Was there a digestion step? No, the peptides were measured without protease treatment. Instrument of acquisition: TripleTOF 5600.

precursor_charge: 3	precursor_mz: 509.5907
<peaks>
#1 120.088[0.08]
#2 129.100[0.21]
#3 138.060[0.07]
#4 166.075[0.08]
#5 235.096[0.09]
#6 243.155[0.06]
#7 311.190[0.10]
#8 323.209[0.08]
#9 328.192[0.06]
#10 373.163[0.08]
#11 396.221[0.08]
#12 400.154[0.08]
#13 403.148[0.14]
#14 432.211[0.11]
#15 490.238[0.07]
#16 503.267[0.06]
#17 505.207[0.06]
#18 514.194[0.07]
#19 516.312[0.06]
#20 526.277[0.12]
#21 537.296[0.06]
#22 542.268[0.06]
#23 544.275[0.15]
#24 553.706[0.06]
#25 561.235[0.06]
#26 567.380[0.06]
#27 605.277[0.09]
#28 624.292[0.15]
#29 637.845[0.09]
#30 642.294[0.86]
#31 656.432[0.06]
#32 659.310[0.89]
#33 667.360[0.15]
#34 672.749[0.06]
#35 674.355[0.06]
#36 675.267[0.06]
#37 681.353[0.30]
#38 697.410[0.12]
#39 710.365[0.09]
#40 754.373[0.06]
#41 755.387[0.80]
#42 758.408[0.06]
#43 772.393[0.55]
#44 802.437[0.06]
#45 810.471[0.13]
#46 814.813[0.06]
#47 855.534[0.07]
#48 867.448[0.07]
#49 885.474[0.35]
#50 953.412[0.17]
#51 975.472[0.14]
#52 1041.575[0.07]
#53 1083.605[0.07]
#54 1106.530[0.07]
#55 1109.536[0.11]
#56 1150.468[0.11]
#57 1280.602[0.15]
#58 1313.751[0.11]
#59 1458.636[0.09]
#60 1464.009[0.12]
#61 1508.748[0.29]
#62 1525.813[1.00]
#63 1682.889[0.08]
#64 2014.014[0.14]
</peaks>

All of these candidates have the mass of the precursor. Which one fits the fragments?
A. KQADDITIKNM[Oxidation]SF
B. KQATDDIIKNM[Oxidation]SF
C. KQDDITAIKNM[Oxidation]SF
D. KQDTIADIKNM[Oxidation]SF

Option B: KQATDDIIKNM[Oxidation]SF. The b and y ion matches total 9 for A, 11 for B, 8 for C and 8 for D.

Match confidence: secure, 99%
Fragment assignments: 328.192 -> b3 | 400.154 -> y3 | 403.148 -> internal ATDD | 503.267 -> internal IKNM[Oxidation] | 514.194 -> y4 | 526.277 -> b5-H2O | 544.275 -> b5 | 624.292 -> y5-H2O | 637.845 -> b11^2+ | 642.294 -> y5 | 659.310 -> b6 | 681.353 -> b12^2+ | 754.373 -> b7-H2O | 755.387 -> y6 | 772.393 -> b7 | 867.448 -> b8-H2O | 885.474 -> b8